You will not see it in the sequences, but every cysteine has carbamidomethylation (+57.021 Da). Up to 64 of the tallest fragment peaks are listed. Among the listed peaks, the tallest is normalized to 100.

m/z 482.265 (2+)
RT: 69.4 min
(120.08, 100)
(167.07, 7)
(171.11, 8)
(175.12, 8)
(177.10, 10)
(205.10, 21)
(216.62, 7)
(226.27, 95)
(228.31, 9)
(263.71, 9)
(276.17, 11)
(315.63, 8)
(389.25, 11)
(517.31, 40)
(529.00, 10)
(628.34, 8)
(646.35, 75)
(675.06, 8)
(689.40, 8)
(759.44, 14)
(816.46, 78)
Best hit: FGIEQLTR - 99%
Modified residues: none
Monoisotopic mass: 962.5185 Da
Explained intensity: 71%
Bonds covered: 7 of 7
Measured neutral mass: 962.515 Da
Residues whose order the peaks leave open: none
Ions assigned: 120.08 [immonium F] | 171.11 [int GI] | 175.12 [y1] | 177.10 [a2] | 205.10 [b2] | 276.17 [y2] | 389.25 [y3] | 517.31 [y4] | 628.34 [y5-H2O] | 646.35 [y5] | 759.44 [y6] | 816.46 [y7]

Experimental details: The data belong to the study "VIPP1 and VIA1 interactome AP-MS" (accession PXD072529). Organisms in this study: Synechocystis sp. PCC 6803 and Chlamydomonas reinhardtii. Experimental condition: extract: co-immunoprecipitation eluate, in-gel trypsin digest. The peptides come from proteins digested with trypsin. Fragmented using HCD.